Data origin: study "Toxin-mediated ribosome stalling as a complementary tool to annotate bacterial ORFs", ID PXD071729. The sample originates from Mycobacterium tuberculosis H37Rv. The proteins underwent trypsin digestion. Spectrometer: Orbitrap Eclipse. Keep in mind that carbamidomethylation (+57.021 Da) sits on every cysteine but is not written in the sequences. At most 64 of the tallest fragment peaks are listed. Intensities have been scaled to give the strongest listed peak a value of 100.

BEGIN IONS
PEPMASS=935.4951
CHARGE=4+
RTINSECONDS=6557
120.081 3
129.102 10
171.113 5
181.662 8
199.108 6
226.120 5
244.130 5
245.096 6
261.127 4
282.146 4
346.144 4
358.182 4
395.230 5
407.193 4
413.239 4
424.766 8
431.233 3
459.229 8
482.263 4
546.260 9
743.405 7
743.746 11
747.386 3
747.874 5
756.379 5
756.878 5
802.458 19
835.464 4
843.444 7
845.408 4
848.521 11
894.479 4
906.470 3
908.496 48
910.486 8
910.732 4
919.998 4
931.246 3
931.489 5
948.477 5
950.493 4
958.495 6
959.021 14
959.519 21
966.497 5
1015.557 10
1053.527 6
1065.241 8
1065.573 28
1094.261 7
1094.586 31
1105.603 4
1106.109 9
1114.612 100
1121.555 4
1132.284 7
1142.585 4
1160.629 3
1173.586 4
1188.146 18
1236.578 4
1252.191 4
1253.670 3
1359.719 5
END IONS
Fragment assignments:
848.521  y7
424.766  y7^2
802.458  y15^2
908.496  y17^2 +PD
959.021  y18^2 +T
1015.557  y19^2 +L
1114.612  y21^2 +PT
743.405  y21^3
1188.146  y22^2 +F
1252.191  y23^2 +K
1065.241  y29^3
1094.261  y30^3 +S
199.108  b2 +TP
346.144  b3 +M(+15.99)
459.229  b4 +I
546.260  b5 +S
845.408  b8 +PTT
958.495  b9 +I
1121.555  b10 +Y
1236.578  b11 +D
756.379  b13^2 +KF
1105.603  y21-H2O^2
1106.109  y21-NH3^2
282.146  b3-CH4SO
395.230  b4-CH4SO
482.263  b5-CH4SO
171.113  a2
431.233  a4
931.246  p-NH3^4
244.130  int(DK)
245.096  int(PM(+15.99))
261.127  int(M(+15.99)I)
358.182  int(PM(+15.99)I)
407.193  int(YDK)
413.239  int(PTTI)
120.081  immonium F
743.746  y21^3 13C
756.878  b13^2 13C
931.489  p-NH3^4 13C
959.519  y18^2 13C
1065.573  y29^3 13C
Assignment: TPM(+15.99)ISPTTIYDKFPTLTPDQAAGVITDAIVHRPR
Conf.: probable
Mass error: +1.7 ppm; Matched intensity: 76%; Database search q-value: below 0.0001; Source protein: Uncharacterized oxidoreductase Rv1543 (Rv1543, P9WGS1); Location: 242-275